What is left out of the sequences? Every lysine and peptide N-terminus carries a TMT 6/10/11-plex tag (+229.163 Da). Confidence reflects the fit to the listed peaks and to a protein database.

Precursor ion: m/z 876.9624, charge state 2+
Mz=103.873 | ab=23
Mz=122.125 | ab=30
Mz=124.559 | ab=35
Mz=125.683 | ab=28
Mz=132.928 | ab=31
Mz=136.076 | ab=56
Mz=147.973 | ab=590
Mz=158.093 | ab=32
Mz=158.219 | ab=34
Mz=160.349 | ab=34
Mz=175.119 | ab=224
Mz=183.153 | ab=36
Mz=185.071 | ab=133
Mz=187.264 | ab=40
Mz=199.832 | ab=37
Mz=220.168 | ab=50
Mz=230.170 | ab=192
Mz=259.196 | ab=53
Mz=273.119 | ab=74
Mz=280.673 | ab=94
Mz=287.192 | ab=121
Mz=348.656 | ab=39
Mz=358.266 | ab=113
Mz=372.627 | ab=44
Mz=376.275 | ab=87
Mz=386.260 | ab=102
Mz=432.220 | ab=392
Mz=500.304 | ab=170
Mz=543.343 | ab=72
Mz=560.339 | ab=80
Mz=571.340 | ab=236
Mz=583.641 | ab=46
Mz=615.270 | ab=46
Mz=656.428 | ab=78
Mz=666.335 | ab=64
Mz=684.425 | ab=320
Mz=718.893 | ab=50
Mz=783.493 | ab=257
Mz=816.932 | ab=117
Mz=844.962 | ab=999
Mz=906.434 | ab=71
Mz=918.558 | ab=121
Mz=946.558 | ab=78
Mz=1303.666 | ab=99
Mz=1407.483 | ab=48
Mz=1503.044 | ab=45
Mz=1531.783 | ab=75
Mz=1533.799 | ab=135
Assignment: GVNAIVYM(ox)IDAADR
Confidence in the match: very high, 99%
Error: +1.3 ppm | Backbone bonds with an ion: 9 of 13 | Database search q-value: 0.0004 | Protein match: ADP-ribosylation factor-like protein 8B (ARL8B, A0A8C0MTI6) | Location: 88-101 | Taxon: Canis lupus | Measured neutral mass: 1751.910 Da | Residues the ladder does not order: M8-D10, A11-D13
Identified fragments: 136.076 -> Imm-Y, 158.093 -> y1-NH3, 175.119 -> y1, 230.170 -> tag ion, 259.196 -> a1, 273.119 -> y2-NH3, 287.192 -> b1, 358.266 -> a2, 386.260 -> b2, 432.220 -> y4, 500.304 -> b3, 543.343 -> a4, 571.340 -> b4, 656.428 -> a5, 684.425 -> b5, 783.493 -> b6, 844.962 -> parent-CH4SO^2, 906.434 -> y8-CH4SO, 918.558 -> a7, 946.558 -> b7, 1303.666 -> y12-CH4SO

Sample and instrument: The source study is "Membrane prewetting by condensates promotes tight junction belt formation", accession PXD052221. The sample is from Canis lupus familiaris. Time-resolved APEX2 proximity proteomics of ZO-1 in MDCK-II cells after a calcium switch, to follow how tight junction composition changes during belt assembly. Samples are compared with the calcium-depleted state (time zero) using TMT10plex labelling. Protease for the digest: trypsin. Measurements were performed with Orbitrap Fusion Lumos as the instrument.